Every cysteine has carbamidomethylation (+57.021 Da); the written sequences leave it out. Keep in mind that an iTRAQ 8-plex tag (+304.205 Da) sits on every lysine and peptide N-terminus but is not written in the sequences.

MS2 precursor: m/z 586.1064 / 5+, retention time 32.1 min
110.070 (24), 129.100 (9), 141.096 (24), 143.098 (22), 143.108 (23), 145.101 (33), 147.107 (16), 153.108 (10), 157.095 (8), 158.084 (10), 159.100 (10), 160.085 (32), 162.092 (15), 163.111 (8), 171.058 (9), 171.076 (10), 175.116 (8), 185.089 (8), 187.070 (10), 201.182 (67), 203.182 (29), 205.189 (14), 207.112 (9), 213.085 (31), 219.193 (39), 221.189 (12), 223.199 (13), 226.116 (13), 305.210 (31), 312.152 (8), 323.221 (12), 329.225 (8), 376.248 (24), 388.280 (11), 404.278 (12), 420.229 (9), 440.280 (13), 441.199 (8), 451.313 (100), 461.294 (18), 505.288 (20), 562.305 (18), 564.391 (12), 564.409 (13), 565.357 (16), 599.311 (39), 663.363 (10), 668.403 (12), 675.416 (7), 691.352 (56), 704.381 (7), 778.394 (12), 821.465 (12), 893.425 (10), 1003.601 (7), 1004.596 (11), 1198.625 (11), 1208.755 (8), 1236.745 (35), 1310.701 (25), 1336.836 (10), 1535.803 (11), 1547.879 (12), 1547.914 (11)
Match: DKDDDLPQFTSAGESFNK, 90%
Modifications: only the fixed ones; Calculated mass: 2925.5124 Da; Mass error: -5.7 ppm; Cleavages seen: 7 of 17; Protein match: Cytosol aminopeptidase (Lap3, Q9CPY7); Protein positions: 44-61; Taxon: Mus musculus; Precursor neutral mass: 2925.496 Da; Order not shown by the fragments: K2-D5, F9-F16
Annotation:
- y1 +K, 451.31
- y2 +N, 565.36
- b1 +D, 420.23
- b5++, 599.31
- b6 +L, 1310.70
- b7++ +P, 704.38
- b8 +Q, 1535.80
- intact tag, 305.21

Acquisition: This one is from Mus musculus. Experimental condition: material: cultured fibroblast cells; time: 24 h treatment; medium: DMEM with 10% fetal bovine serum; mixed in run: normal NIH-3T3 and Ras-transformed NIH-3T3 cells treated with vehicle (DMSO), geldanamycin, PU-H71 or pochoxime A. Enzyme: trypsin. Acquisition instrument: TripleTOF 5600.